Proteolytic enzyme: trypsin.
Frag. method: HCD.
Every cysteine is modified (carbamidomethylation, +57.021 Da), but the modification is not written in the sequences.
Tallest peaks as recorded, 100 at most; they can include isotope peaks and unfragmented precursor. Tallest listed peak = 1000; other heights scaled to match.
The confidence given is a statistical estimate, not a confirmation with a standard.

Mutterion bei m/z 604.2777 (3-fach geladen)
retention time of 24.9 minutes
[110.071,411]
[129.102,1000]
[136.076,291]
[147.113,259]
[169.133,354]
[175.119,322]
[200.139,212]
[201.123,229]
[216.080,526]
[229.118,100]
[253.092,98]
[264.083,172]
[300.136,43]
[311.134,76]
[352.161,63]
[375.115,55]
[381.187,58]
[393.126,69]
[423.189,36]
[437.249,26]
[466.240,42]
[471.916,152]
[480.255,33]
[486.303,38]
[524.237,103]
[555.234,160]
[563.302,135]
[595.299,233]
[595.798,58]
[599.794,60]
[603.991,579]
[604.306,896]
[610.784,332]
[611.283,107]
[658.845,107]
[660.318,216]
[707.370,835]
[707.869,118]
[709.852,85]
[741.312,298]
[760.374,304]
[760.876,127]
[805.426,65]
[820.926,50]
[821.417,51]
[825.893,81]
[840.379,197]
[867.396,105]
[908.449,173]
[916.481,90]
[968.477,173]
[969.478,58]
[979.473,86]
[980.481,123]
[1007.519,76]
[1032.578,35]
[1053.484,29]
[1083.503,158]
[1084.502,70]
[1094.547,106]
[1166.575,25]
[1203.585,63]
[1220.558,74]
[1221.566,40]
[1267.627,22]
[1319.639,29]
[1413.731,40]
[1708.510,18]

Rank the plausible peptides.
1. CMTVVHDKVWCGYR	99%

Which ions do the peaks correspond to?
175.12	y1
555.23	y4
741.31	y5
840.38	y6
968.48	y7
1083.50	y8
1220.56	y9
610.78	y9²⁺
1319.64	y10
660.32	y10²⁺
709.85	y11²⁺
760.37	y12²⁺
825.89	y13²⁺
393.13	b3
375.12	b3-H2O
1053.48	b9-NH3
264.08	a2
352.16	int(VHD)
381.19	int(HDK)
437.25	int(TVVH)
480.26	int(VHDK)
110.07	imm(H)
136.08	imm(Y)
611.28	y9²⁺ isotope
760.88	y12²⁺ isotope
969.48	y7 isotope
1084.50	y8 isotope
1221.57	y9 isotope

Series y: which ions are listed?
y1, y4, y5, y6, y7, y8, y9, y10, y11, y12 and y13.